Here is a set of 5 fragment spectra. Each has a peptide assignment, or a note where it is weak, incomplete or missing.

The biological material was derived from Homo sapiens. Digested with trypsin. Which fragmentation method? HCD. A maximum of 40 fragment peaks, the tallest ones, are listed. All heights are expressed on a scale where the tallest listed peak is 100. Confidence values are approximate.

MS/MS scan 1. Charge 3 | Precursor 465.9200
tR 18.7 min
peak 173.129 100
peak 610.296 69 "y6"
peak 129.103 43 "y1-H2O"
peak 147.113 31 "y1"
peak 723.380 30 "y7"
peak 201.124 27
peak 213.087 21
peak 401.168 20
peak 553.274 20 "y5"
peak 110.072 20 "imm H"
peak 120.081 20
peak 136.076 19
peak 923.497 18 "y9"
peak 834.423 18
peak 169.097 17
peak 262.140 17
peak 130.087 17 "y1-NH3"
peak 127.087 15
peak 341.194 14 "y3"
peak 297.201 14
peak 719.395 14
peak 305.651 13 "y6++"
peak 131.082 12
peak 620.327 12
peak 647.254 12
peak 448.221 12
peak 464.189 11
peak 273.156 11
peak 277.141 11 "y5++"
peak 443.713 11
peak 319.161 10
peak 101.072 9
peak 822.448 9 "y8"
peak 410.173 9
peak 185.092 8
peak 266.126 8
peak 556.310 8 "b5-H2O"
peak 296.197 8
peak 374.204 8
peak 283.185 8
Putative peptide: (+43.01)-TVTKTVIGPDGHK
Estimated probability: 90%
PTMs: carbamylation on the N-terminus; Chemical formula: C60H102N18O20; Mass error: -9.7 ppm; Taxon: Homo sapiens; Order not shown by the fragments: T1-K4, P9-D10, G11-H12

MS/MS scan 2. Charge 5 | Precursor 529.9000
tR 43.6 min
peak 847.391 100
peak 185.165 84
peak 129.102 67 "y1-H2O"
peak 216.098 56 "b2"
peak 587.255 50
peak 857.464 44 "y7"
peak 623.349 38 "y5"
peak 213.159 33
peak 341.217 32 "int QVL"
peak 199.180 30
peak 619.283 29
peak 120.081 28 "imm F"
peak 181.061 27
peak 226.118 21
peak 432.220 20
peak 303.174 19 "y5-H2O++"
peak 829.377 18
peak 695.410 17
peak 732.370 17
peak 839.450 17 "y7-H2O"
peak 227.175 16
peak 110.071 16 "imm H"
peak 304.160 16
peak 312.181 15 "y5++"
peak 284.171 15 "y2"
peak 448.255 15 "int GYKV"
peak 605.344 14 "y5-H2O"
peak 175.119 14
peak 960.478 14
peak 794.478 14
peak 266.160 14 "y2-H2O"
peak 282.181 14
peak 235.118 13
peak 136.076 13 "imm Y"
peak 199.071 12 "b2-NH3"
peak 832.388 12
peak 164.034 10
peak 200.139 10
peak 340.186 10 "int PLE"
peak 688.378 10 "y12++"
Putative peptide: SQLLKDPQVLFAGYKVPHPLEHK via the M+1 peak
Estimated probability: 60%

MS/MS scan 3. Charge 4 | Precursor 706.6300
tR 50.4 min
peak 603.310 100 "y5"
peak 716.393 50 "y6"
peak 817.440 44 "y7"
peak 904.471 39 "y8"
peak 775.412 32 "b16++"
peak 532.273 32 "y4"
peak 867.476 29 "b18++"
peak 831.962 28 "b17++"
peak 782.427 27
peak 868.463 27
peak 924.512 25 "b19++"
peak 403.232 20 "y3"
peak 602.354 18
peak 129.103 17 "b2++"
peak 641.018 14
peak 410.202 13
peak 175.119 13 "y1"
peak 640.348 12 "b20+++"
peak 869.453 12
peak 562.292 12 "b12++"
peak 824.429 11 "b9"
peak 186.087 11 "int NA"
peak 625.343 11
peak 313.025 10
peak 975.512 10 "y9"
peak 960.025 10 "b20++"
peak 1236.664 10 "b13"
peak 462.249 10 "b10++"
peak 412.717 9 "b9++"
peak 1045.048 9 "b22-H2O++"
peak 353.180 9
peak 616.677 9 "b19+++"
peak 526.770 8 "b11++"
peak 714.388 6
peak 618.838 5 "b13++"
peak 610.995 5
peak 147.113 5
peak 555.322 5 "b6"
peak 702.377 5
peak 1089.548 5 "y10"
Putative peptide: KKGGPSPGDVEAIKNAIANASTLAEVER via the M+1 peak
Estimated probability: 90%
PTMs: none; Chemical formula: C120H204N36O42; Taxon: Homo sapiens; Order not shown by the fragments: G3-S6, P7-D9, K14-A16, V26-E27

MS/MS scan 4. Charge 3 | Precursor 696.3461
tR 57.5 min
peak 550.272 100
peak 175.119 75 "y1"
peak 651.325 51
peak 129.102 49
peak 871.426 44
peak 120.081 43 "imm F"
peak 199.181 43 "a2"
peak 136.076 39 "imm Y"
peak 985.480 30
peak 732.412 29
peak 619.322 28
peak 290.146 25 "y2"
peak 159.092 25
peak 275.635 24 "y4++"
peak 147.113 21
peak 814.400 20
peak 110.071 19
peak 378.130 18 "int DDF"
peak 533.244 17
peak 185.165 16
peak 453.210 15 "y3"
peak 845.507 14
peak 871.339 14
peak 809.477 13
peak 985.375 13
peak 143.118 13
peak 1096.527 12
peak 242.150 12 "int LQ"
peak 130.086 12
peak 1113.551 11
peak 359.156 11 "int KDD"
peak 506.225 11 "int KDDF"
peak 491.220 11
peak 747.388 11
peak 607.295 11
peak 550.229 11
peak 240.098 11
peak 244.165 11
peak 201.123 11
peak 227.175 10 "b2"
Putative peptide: LIKDDFLQQNGYTPYDR via the M+1 peak
Estimated probability: 90%
PTMs: none; Chemical formula: C94H140N24O30; Taxon: Homo sapiens; Order not shown by the fragments: K3-T13

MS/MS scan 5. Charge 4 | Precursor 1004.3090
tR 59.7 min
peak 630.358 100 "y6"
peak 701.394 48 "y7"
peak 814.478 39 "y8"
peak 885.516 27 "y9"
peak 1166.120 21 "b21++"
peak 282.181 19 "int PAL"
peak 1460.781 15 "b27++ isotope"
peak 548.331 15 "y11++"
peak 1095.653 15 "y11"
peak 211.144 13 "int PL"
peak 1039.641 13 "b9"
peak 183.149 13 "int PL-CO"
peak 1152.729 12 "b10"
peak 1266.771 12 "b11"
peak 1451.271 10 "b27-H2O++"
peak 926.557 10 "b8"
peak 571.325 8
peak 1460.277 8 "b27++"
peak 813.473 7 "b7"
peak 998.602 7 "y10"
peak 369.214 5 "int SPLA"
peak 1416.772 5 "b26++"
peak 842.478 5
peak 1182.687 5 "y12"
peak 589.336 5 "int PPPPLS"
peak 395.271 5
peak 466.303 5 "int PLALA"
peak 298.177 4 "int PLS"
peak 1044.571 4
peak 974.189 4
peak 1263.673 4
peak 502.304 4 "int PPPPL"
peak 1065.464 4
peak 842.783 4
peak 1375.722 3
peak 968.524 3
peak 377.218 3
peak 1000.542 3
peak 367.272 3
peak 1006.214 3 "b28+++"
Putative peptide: KIDLETILLLNPALDSAEHPM(+15.99)PPPPLSPLALAPSSAIR
Estimated probability: 90%
PTMs: oxidation on M21; Chemical formula: C182H301N45O54S; Mass error: +3.9 ppm; Taxon: Homo sapiens; Order not shown by the fragments: K1-I7, P12-M21, P22-L26, P33-R38